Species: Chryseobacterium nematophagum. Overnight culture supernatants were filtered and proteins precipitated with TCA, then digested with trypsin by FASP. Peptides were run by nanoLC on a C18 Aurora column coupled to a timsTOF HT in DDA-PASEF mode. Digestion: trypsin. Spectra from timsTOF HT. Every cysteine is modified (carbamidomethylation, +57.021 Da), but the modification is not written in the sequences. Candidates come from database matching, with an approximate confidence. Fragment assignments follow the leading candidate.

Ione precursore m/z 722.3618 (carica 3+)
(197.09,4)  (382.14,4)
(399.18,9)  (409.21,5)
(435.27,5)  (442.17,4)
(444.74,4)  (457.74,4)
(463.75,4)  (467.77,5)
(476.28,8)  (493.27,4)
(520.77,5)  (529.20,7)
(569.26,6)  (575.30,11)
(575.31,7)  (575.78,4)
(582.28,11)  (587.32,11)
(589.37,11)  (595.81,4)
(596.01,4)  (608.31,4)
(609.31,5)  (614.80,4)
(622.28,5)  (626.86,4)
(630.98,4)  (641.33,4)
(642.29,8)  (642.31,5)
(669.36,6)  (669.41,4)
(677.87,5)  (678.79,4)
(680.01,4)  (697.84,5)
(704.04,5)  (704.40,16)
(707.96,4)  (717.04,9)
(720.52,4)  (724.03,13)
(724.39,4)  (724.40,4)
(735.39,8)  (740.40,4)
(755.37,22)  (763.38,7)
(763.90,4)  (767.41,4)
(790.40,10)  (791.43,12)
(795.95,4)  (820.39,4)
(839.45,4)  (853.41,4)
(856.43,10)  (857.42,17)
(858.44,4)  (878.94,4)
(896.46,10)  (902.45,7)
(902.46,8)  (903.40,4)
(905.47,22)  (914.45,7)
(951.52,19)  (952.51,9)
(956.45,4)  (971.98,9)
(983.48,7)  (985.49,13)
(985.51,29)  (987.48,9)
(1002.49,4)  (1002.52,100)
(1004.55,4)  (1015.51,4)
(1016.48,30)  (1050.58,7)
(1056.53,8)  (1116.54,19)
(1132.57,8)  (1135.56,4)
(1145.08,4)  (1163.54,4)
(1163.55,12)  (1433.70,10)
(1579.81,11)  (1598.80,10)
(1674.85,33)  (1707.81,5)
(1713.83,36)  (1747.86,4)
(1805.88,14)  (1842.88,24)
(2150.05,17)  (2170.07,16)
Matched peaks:
y9 1002.52
b8 1016.48
b6 755.37
y8 905.47
y6 704.40
y9-NH3 985.49
y7 791.43
b9 1163.55
y5 589.37
b9^2 582.28
y10^2 575.30
b17-NH3^2 987.48
y4 476.28
y10-NH3 1132.57
b5 642.29
b4 529.20
b7 902.45
b10-NH3^2 622.28
a9 1135.56
Peptide: N[Deamidated]EHFLIFNFPNSDISLTR
Match confidence: 98%
Modified residues: deamidation on N1
Elemental formula: C99H145N25O30
Mass error: +2.1 ppm
Backbone bonds with an ion: 11 of 17
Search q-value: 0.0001
Protein match: Uncharacterized protein (D1632_06175, A0A3M7LB10)
Location: 104-121
Taxon: Chryseobacterium nematophagum
Stretches of unproven order: N1-F4, S15-R18